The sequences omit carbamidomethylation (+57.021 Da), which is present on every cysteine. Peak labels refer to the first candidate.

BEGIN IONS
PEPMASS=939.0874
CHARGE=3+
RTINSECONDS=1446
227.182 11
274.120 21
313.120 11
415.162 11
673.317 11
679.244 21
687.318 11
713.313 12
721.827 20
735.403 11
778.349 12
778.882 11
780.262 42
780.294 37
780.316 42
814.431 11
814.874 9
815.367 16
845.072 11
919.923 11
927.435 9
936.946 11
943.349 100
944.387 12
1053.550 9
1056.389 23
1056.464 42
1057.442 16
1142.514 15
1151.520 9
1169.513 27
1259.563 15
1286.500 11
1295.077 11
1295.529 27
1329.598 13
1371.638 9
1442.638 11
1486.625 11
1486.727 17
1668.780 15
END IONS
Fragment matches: {"227.182": "b2+", "274.120": "internal-LC", "679.244": "y5+", "687.318": "b12++", "713.313": "y11-NH3++", "721.827": "y11++", "780.294": "y6+", "814.874": "b14-H2O++", "815.367": "b14-NH3++", "936.946": "b16++", "943.349": "y7+", "1056.464": "y8+", "1151.520": "y9-H2O+", "1169.513": "y9+", "1259.563": "b11+", "1286.500": "y21-NH3++", "1295.077": "y21++", "1329.598": "y10+", "1442.638": "y11+", "1486.727": "b13+"}
Putative peptide: LIENSEQKDDSNLCIIYTDDNCR
Reliability: 0.90
Modifications: only the fixed ones | Precursor mass error: -1.2 ppm

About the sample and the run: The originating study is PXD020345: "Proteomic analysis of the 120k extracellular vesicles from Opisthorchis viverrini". The sample was prepared from Opisthorchis viverrini. Sample conditions: material: 120k extracellular vesicles from adult worm excretory/secretory products; medium: RPMI 1640 with 1% glucose; extract: intravesicular cargo proteins (sonication release); fraction: gel slice 1. The peptides come from proteins digested with trypsin. Spectrometer: TripleTOF 6600.